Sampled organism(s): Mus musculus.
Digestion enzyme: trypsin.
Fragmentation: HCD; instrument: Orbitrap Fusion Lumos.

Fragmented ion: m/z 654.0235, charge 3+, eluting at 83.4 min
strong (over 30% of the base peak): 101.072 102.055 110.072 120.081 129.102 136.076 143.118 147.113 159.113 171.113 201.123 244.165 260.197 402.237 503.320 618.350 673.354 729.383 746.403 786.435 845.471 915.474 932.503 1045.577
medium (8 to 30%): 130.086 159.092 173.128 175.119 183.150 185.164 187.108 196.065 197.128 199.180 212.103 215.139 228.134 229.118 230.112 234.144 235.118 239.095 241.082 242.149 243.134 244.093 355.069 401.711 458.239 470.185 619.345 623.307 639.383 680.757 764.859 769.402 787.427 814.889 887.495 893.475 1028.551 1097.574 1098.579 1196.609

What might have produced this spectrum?
KTVSEQLELSVQDGSVLK
Certainty: secure
Also possible: none

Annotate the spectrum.
915.47 b8, 746.40 y7, 129.10 y1-H2O, 932.50 y9, 102.06 imm(E), 159.11 internal VS-CO, 101.07 imm(Q), 673.35 b6, 260.20 y2, 786.44 b7, 729.38 b13++, 618.35 y6, 147.11 y1, 503.32 y5, 1045.58 y10, 201.12 internal TV, 845.47 y8, 769.40 b7-NH3, 130.09 y1-NH3, 1098.58 b10-NH3, 1097.57 b10-H2O, 243.13 internal LE, 187.11 internal VS, 1028.55 b9, 215.14 y4-NH3++, 242.15 internal QL, 173.13 internal TV-CO, 244.09 internal QD, 458.24 b8++, 228.13 internal VQ